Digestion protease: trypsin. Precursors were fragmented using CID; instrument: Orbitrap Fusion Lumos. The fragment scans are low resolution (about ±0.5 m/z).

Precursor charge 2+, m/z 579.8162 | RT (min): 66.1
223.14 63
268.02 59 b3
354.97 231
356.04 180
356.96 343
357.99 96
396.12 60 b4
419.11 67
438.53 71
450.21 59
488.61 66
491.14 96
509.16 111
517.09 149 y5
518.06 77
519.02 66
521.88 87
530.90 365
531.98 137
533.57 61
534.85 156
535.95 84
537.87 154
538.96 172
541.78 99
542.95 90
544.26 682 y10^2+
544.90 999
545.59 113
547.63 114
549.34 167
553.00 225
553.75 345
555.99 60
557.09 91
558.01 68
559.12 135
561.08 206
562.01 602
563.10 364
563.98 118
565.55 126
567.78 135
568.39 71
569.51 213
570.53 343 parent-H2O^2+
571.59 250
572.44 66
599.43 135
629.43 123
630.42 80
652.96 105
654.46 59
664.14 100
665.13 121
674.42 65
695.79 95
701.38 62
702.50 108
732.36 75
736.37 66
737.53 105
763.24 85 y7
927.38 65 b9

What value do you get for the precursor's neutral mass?
Neutral mass = 2 × (m/z − 1.00728) = 1157.618 Da.

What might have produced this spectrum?
  APVQVFGIDGR: near certain